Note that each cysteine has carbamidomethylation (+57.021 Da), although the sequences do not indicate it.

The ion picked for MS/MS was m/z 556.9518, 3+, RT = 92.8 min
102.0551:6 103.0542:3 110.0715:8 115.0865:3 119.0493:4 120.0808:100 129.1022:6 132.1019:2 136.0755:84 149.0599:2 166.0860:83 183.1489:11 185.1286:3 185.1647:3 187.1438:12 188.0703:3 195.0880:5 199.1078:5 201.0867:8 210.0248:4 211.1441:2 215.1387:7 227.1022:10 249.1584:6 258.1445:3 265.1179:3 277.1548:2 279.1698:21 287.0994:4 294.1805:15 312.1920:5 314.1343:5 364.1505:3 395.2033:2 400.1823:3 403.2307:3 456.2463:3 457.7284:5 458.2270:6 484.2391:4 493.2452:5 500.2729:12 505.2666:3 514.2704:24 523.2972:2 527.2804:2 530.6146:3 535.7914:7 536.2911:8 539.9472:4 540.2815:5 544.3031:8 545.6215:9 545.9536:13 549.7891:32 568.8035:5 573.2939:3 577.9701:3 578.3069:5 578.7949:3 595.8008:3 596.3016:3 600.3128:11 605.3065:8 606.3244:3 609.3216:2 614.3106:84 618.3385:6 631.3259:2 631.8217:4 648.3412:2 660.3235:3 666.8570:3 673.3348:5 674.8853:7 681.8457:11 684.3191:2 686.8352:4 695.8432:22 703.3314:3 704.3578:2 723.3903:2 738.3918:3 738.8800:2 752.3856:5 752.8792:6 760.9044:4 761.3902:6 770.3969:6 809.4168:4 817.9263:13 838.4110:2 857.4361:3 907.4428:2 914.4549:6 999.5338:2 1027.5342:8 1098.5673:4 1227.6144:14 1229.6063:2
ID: RKMGAPESGLAEYLF
Probability correct: 99%
Theoretical neutral mass: 1667.8341 Da
Explained intensity: 65%
Bond coverage: 9 of 14
Source protein: Ferritin heavy chain (FTH1, P02794)
Protein positions: 157-171
Protein's organism: Homo sapiens
Measured neutral mass: 1667.834 Da
Assigned peaks: 166.0860 y1; 279.1698 y2; 544.3031 b5; 770.3969 b7; 857.4361 b8; 914.4549 b9; 457.7284 b9++; 1027.5342 b10; 514.2704 b10++; 1098.5673 b11; 549.7891 b11++; 1227.6144 b12; 614.3106 b12++; 695.8432 b13++; 752.3856 b14++; 527.2804 b5-NH3; 505.2666 b10-H2O++; 605.3065 b12-H2O++; 686.8352 b13-H2O++; 999.5338 a10; 185.1286 int LA; 199.1078 int PE-CO; 201.0867 int AE; 227.1022 int PE; 249.1584 int YL-CO; 258.1445 int SGL; 277.1548 int YL; 314.1343 int PES; 364.1505 int AEY; 484.2391 int PESGL; 102.0551 immonium E; 120.0808 immonium F; 136.0755 immonium Y; 458.2270 b9++ iso1

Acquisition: Origin (species): Homo sapiens. The protease here was chymotrypsin. MS2 spectra: HCD, acquired on Q Exactive Plus.